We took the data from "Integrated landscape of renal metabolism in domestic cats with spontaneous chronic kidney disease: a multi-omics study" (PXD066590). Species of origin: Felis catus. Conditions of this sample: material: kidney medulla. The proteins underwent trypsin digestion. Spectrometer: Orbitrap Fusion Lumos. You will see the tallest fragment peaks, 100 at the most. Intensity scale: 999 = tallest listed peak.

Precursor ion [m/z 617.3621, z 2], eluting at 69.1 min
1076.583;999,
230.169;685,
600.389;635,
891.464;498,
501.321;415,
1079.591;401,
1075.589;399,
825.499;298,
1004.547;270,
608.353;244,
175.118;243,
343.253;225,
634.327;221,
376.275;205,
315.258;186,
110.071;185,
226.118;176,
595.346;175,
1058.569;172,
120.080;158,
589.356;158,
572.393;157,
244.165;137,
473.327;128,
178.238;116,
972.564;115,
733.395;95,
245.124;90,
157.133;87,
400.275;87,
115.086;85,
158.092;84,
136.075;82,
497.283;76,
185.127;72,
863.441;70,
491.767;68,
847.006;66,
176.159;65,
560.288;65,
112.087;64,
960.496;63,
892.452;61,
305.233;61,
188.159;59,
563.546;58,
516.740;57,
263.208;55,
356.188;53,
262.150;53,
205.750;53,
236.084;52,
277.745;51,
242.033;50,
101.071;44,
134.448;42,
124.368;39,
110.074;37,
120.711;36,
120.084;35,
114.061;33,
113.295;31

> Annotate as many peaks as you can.
175.118  y1 +R
262.150  y2 +S
634.327  y5 +PQF
733.395  y6 +V
891.464  y8 +GT
343.253  b1 +[+229.1629]-L
400.275  b2 +G
501.321  b3 +T
600.389  b4 +V
825.499  b6 +PQ
972.564  b7 +F
158.092  y1-17
245.124  y2-17
315.258  a1
473.327  a3
572.393  a4
608.353  precursor-18^2
101.071  immonium Q
112.087  immonium R-17
120.080  immonium F
230.169  whole tag

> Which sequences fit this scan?
[+229.1629]-LGTVPQFSR
How sure: 99%

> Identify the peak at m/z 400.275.
The signal at m/z 400.275 corresponds to b2, namely the first 2 residues (LG), charge 1+.